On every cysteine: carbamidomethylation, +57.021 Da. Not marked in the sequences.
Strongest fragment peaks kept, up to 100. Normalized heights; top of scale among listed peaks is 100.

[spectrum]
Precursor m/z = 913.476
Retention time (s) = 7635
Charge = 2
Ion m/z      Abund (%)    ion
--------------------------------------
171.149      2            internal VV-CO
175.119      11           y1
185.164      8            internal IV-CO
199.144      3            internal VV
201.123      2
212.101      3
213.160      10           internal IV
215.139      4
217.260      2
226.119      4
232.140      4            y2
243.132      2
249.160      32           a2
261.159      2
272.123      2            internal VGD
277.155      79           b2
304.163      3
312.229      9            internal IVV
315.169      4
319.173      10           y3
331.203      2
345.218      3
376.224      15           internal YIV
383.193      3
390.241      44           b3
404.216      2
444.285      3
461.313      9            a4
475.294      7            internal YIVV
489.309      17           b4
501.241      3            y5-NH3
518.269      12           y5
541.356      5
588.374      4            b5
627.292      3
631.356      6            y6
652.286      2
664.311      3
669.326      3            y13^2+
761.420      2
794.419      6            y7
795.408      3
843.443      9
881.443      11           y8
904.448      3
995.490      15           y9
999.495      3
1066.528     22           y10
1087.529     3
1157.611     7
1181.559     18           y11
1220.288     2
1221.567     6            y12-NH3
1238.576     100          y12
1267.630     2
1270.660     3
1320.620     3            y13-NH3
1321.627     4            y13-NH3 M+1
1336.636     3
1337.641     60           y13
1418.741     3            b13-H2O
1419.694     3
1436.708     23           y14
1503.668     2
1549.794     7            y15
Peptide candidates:
1) LYIVVGDANSYIQASGR (0.99)
Monoisotopic mass: 1824.9370 Da
Share of listed intensity explained: 85%
Source protein: Reverse gyrase 2 (rgy2, O67226)
Taxon: Aquifex aeolicus
Neutral mass: 1824.937 Da
Stretches of unproven order: L1-Y2, Q13-A14

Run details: Species of origin: Aquifex aeolicus. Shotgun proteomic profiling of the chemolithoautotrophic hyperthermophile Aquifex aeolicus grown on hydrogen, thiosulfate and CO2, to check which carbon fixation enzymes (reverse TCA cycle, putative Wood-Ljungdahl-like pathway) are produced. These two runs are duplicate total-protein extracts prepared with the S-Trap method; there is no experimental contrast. Sample details: strain: VF5; material: cells; medium: SME mineral medium with thiosulfate under H2/CO2; time: late exponential phase; extract: total protein extract (5% SDS), S-Trap digestion. Digested with trypsin. These are HCD spectra acquired on Q Exactive.